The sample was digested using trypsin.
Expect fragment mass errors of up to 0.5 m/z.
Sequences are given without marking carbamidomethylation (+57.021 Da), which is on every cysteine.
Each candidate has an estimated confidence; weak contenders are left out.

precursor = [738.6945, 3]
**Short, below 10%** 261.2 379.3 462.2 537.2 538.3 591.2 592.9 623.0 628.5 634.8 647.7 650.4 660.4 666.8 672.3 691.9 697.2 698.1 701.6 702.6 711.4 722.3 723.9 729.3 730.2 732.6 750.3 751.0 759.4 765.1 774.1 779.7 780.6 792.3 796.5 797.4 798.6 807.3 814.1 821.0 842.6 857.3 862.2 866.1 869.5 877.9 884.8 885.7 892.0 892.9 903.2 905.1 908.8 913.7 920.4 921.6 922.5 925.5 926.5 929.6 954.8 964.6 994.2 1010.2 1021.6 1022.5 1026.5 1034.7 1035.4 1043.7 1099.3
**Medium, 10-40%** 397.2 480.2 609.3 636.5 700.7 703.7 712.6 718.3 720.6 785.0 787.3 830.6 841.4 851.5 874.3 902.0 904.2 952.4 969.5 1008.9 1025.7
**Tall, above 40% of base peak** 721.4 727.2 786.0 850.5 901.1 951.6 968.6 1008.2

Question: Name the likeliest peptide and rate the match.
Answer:
1. QALTTEAVESYFSHLFENK (0.99)

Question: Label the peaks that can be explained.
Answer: 261.2 [y2]; 537.2 [y4]; 650.4 [y5]; 787.3 [y6]; 874.3 [y7]; 1021.6 [y8]; 592.9 [y9++]; 636.5 [y10++]; 700.7 [y11++]; 750.3 [y12++]; 786.0 [y13++]; 850.5 [y14++]; 901.1 [y15++]; 951.6 [y16++]; 634.8 [y16+++]; 1008.2 [y17++]; 1043.7 [y18++]; 397.2 [b4-NH3]; 925.5 [b9-H2O]; 830.6 [b15-H2O++]; 968.6 [b17-H2O++]; 1025.7 [b18-H2O++]; 1034.7 [b18++ or y18-H2O++]; 1022.5 [y8 iso1]

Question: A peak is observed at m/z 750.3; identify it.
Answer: At m/z 750.3 the ion is y12++, which denotes the last 12 residues (VESYFSHLFENK), charge 2+.